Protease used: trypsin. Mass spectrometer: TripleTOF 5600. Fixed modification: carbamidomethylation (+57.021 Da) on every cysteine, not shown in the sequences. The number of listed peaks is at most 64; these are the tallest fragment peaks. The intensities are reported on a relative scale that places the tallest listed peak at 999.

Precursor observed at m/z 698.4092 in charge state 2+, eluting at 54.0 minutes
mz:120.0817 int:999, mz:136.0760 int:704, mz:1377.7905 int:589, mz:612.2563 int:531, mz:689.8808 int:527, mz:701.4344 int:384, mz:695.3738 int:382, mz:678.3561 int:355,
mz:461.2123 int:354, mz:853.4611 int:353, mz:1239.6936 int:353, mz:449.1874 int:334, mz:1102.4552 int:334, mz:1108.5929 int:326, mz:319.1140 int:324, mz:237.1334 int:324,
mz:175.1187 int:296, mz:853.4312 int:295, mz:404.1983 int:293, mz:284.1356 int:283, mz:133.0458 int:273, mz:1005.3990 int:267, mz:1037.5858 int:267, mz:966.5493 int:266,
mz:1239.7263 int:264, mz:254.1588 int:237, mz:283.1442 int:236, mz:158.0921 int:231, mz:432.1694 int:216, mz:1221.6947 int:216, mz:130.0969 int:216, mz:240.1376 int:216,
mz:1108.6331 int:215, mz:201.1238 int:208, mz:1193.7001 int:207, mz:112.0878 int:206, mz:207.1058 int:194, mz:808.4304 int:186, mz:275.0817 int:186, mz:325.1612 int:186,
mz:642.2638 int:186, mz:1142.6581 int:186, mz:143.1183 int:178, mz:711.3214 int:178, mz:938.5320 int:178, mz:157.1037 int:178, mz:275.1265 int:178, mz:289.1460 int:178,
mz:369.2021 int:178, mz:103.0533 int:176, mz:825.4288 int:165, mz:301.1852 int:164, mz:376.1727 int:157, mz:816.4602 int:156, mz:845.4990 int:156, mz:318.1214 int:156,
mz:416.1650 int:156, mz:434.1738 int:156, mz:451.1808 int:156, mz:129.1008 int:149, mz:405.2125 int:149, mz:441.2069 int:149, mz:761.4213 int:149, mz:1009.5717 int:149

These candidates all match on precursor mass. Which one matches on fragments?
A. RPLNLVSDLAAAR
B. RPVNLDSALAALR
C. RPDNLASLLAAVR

B fits best. Counting the matched b and y ions gives 5 for A, 12 for B and 5 for C.

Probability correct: 0.99
Peaks accounted for:
| m/z | ion |
|---|---|
| 112.0878 | immonium R-NH3 |
| 158.0921 | y1-NH3 |
| 175.1187 | y1 |
| 237.1334 | b2-NH3 |
| 254.1588 | b2 |
| 678.3561 | b6-NH3 |
| 689.8808 | p-NH3++ |
| 695.3738 | b6 |
| 701.4344 | y7 |
| 816.4602 | y8 |
| 853.4611 | b8 |
| 966.5493 | b9 |
| 1037.5858 | b10 |
| 1108.5929 | b11 |
| 1142.6581 | y11 |
| 1193.7001 | a12 |
| 1221.6947 | b12 |
| 1239.6936 | y12 |